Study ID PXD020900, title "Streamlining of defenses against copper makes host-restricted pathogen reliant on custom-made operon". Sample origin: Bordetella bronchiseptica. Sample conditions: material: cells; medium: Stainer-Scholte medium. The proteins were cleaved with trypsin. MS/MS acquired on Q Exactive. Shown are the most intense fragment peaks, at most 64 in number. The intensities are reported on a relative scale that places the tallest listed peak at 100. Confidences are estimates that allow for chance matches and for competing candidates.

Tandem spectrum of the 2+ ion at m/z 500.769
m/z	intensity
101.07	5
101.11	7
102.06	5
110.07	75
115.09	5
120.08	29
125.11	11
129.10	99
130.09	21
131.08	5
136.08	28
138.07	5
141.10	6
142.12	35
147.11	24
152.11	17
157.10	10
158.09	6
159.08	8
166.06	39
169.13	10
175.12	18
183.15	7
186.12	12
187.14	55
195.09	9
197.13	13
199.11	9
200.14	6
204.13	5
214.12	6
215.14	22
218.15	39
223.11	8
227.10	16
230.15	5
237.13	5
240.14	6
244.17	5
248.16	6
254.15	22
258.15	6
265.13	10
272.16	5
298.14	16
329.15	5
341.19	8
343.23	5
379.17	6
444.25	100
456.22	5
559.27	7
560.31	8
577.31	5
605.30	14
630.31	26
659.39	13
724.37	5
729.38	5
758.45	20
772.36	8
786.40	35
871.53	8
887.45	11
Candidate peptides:
1) LTGVADPEAK [confident, 99%]
Bonds covered: 8 of 9
Precursor neutral mass: 999.523 Da
Order not shown by the fragments: P7-E8
Explained peaks:
* 101.11 = immonium K
* 102.06 = immonium E
* 129.10 = y1-H2O
* 130.09 = y1-NH3
* 147.11 = y1
* 187.14 = a2
* 197.13 = b2-H2O
* 200.14 = y2-H2O
* 215.14 = b2
* 218.15 = y2
* 240.14 = internal TGV-H2O
* 244.17 = a3
* 254.15 = b3-H2O
* 258.15 = internal TGV
* 272.16 = b3
* 298.14 = internal PEA
* 444.25 = y4
* 559.27 = y5
* 630.31 = y6
* 729.38 = y7
* 786.40 = y8
* 887.45 = y9